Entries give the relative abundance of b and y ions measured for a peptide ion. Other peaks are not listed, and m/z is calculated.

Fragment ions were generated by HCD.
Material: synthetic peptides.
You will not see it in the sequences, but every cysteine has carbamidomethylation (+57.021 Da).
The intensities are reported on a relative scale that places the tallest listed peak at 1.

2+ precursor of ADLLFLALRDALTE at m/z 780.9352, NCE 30
148.060:0.293 <y1+>
187.071:0.078 <b2+>
249.108:0.847 <y2+>
300.155:1.000 <b3+>
413.239:0.329 <b4+>
560.308:0.207 <b5+>
673.392:0.109 <b6+>
704.357:0.322 <y6+>
817.441:0.411 <y7+>
888.479:0.715 <y8+>
1001.563:0.801 <y9+>
1013.614:0.115 <b9+>
1128.641:0.157 <b10+>
1148.631:0.910 <y10+>
1199.678:0.371 <b11+>
1261.715:0.185 <y11+>
1312.762:0.398 <b12+>

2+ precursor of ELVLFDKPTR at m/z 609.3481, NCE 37
175.119:0.093 <y1+>
243.134:0.749 <b2+>
276.167:0.014 <y2+>
308.674:0.023 <y5++>
342.202:0.203 <b3+>
373.219:0.277 <y3+>
382.208:0.157 <y6++>
438.751:0.183 <y7++>
455.286:0.017 <b4+>
488.285:0.074 <y8++>
501.314:1.000 <y4+>
544.827:0.019 <y9++>
602.355:0.002 <b5+>
616.341:0.335 <y5+>
763.410:0.562 <y6+>
876.494:0.534 <y7+>
975.562:0.236 <y8+>
1088.646:0.008 <y9+>

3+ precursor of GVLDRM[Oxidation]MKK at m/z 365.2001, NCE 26
147.113:0.113 <y1+>
157.097:0.089 <b2+>
270.181:0.004 <b3+>
275.208:0.017 <y2+>
355.196:0.060 <y5++>
412.710:0.129 <y6++>
469.252:1.000 <y7++>
518.786:0.011 <y8++>
553.284:0.006 <y4+>
824.412:0.007 <y6+>

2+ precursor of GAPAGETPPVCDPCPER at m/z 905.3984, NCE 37
129.066:0.011 <b2+>
175.119:0.060 <y1+>
226.119:0.147 <b3+>
297.156:0.015 <b4+>
354.177:0.018 <b5+>
401.214:0.048 <y3+>
483.220:0.016 <b6+>
561.245:0.010 <y4+>
565.242:0.038 <y9++>
584.267:0.015 <b7+>
613.768:0.204 <y10++>
658.298:1.000 <y5+>
773.325:0.021 <y6+>
933.355:0.059 <y7+>
1032.424:0.029 <y8+>
1129.476:0.141 <y9+>
1226.529:0.390 <y10+>
1327.577:0.075 <y11+>
1456.620:0.013 <y12+>
1513.641:0.035 <y13+>
1584.678:0.018 <y14+>

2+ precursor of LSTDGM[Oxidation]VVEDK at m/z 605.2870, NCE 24
147.113:0.215 <y1+>
201.123:0.750 <b2+>
262.140:0.274 <y2+>
391.182:0.311 <y3+>
490.251:0.183 <y4+>
505.229:0.784 <y9++>
548.745:0.470 <y10++>
589.319:0.227 <y5+>
793.376:0.380 <y7+>
908.403:0.400 <y8+>
1009.451:1.000 <y9+>
1096.483:0.696 <y10+>

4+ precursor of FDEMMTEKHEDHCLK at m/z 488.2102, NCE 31
147.113:0.468 <y1+>
260.197:0.106 <y2+>
263.103:0.379 <b2+>
279.147:0.107 <y4++>
392.145:0.160 <b3+>
420.228:0.165 <y3+>
432.872:0.046 <y10+++>
469.711:0.265 <y7++>
476.552:0.112 <y11+++>
520.232:0.171 <y12+++>
533.759:0.314 <y8++>
563.246:0.116 <y13+++>
598.280:0.229 <y9++>
601.588:0.796 <y14+++>
601.909:0.786 <b14+++>
648.804:0.989 <y10++>
672.313:0.124 <y5+>
714.324:1.000 <y11++>
779.844:0.774 <y12++>
801.356:0.147 <y6+>
938.415:0.217 <y7+>

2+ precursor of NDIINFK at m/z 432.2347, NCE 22
147.113:0.029 <y1+>
230.077:0.511 <b2+>
261.158:0.002 <y4++>
294.181:0.086 <y2+>
317.700:0.025 <y5++>
343.161:0.250 <b3+>
375.213:0.021 <y6++>
408.224:0.328 <y3+>
456.245:0.021 <b4+>
521.308:1.000 <y4+>
570.288:0.002 <b5+>
634.392:0.683 <y5+>
749.419:0.212 <y6+>

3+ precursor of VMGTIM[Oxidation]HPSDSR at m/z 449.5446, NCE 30
175.119:0.065 <y1+>
231.116:0.113 <b2+>
262.151:0.802 <y2+>
281.135:0.071 <y5++>
349.664:0.114 <y6++>
423.182:0.160 <y7++>
464.210:0.057 <y4+>
479.724:0.098 <y8++>
530.248:0.089 <y9++>
558.759:0.565 <y10++>
561.263:1.000 <y5+>
624.279:0.297 <y11++>
698.322:0.444 <y6+>
845.357:0.170 <y7+>
958.441:0.017 <y8+>

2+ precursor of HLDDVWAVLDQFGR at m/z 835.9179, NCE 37
175.119:0.170 <y1+>
232.140:0.070 <y2+>
251.150:1.000 <b2+>
366.177:0.146 <b3+>
379.209:0.089 <y3+>
481.204:0.580 <b4+>
507.267:0.949 <y4+>
580.273:0.249 <b5+>
622.294:0.145 <y5+>
720.351:0.015 <b12++>
735.378:0.212 <y6+>
766.352:0.062 <b6+>
834.447:0.273 <y7+>
837.389:0.107 <b7+>
905.484:0.507 <y8+>
936.457:0.052 <b8+>
1049.542:0.011 <b9+>
1091.563:0.779 <y9+>
1164.568:0.012 <b10+>
1190.632:0.375 <y10+>
1305.659:0.265 <y11+>
1420.686:0.682 <y12+>
1533.770:0.292 <y13+>

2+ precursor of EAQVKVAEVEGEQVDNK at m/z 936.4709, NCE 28
147.113:0.084 <y1+>
261.156:0.852 <y2+>
329.146:0.862 <b3+>
376.183:0.375 <y3+>
428.214:0.480 <b4+>
475.251:0.126 <y4+>
603.310:0.239 <y5+>
655.377:0.824 <b6+>
722.868:0.460 <y13++>
726.414:0.240 <b7+>
732.352:0.065 <y6+>
772.402:0.239 <y14++>
789.374:0.452 <y7+>
836.431:0.256 <y15++>
855.457:0.285 <b8+>
918.416:0.598 <y8+>
954.525:0.271 <b9+>
1017.485:0.446 <y9+>
1083.568:0.118 <b10+>
1146.527:0.343 <y10+>
1217.564:1.000 <y11+>
1269.632:0.099 <b12+>
1316.633:0.871 <y12+>
1444.728:0.375 <y13+>
1496.759:0.111 <b14+>
1611.786:0.130 <b15+>

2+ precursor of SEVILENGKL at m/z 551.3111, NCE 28
132.102:0.049 <y1+>
217.082:1.000 <b2+>
260.197:0.064 <y2+>
316.150:0.598 <b3+>
317.218:0.053 <y3+>
337.198:0.010 <y6++>
393.740:0.021 <y7++>
429.234:0.161 <b4+>
431.261:0.138 <y4+>
443.274:0.040 <y8++>
560.304:0.282 <y5+>
671.361:0.019 <b6+>
673.388:0.736 <y6+>
786.472:0.702 <y7+>
885.540:0.522 <y8+>
970.520:0.012 <b9+>

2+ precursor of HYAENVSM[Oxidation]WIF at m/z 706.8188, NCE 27
166.086:0.172 <y1+>
279.170:0.157 <y2+>
301.130:0.034 <b2+>
357.664:0.024 <b6++>
372.167:0.018 <b3+>
401.180:0.014 <b7++>
465.250:0.031 <y3+>
474.698:0.052 <b8++>
501.209:0.033 <b4+>
567.737:0.127 <b9++>
615.252:0.077 <b5+>
714.321:0.330 <b6+>
801.353:0.121 <b7+>
948.388:1.000 <b8+>
1134.467:0.582 <b9+>
1247.551:0.042 <b10+>